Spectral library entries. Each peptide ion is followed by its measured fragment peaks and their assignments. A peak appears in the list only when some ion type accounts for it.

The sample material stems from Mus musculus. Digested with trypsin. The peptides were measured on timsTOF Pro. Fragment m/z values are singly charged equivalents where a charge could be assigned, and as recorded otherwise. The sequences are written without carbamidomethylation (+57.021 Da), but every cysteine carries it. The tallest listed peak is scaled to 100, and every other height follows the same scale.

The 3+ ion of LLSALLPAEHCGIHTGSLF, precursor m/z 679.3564
227.175 / 2 (b2)
367.228 / 3 (b4-18)
385.240 / 8 (b4)
470.330 / 2 (a5)
498.328 / 5 (b5)
524.266 / 3 (y5)
564.769 / 3 (y10^2)
611.410 / 2 (b6)
643.320 / 2 (y6-18)
661.323 / 3 (y6)
673.354 / 3 (precursor-18^3)
769.875 / 10 (y14^2)
817.411 / 2 (y15-18^2)
896.437 / 1 (y17-18^2)
991.471 / 2 (y9)
1128.535 / 1 (y10)
1239.563 / 1 (y11-18)
1257.561 / 2 (y11)
1407.652 / 5 (y13-18)
1425.659 / 69 (y13)
1651.817 / 15 (y15)
1722.856 / 14 (y16)
1809.891 / 100 (y17)
1922.972 / 14 (y18)
Reliability: secure

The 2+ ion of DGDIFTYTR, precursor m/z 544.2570
270.077 / 11 (b3-18)
288.084 / 12 (b3)
373.171 / 25 (a4)
401.163 / 14 (b4)
540.278 / 25 (y4)
687.348 / 100 (y5)
800.419 / 12 (y6)
915.445 / 20 (y7)
954.452 / 11 (y8-18)
Reliability: probable